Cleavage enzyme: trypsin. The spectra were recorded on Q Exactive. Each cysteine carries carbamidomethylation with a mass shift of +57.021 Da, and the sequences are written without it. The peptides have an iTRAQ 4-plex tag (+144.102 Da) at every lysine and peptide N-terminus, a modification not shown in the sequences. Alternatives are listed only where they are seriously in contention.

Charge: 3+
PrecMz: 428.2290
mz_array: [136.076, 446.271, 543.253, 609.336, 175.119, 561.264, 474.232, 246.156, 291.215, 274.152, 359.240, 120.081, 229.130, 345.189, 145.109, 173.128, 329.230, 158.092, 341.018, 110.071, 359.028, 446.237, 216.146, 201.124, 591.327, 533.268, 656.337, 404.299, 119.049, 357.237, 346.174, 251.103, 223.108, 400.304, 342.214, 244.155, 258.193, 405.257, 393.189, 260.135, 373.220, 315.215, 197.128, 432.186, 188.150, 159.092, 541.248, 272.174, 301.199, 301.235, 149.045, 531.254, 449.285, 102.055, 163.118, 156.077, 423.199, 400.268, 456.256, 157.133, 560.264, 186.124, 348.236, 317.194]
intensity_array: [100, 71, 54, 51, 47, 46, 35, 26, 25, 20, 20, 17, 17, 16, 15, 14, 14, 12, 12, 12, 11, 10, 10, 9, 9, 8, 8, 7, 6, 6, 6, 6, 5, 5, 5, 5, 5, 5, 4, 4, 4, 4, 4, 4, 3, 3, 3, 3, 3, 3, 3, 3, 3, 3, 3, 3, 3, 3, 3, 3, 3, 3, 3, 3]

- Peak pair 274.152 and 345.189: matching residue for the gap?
  A difference of 71.037 is observed; it matches alanine (A), residue mass 71.037.

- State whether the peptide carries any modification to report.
  No.

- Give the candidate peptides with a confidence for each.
  EAESIYSLAR (99%)

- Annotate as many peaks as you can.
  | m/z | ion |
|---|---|
| 136.076 | immonium Y |
| 446.271 | y4 |
| 543.253 | b4-H2O |
| 609.336 | y5 |
| 175.119 | y1 |
| 561.264 | b4 |
| 474.232 | b3 |
| 246.156 | y2 |
| 274.152 | b1 |
| 359.240 | y3 |
| 229.130 | y2-NH3 |
| 345.189 | b2 |
| 145.109 | tag ion |
| 173.128 | internal SI-CO |
| 158.092 | y1-NH3 |
| 446.237 | a3 |
| 201.124 | internal SI |
| 591.327 | y5-H2O |
| 533.268 | a4 |
| 656.337 | b5-H2O |
| 251.103 | internal YS |
| 223.108 | internal YS-CO |
| 342.214 | y3-NH3 |
| 102.055 | immonium E |
| 317.194 | a2 |

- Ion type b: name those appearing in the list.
  b1, b2, b3 and b4.

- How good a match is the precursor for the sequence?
  Calculation gives m/z 428.2302, hence an error of -2.7 ppm.

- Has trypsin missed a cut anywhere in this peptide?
  No missed sites.

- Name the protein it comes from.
  Na(+)/H(+) exchange regulatory cofactor NHE-RF3 (Pdzk1, Q9JIL4), residues 323 to 332.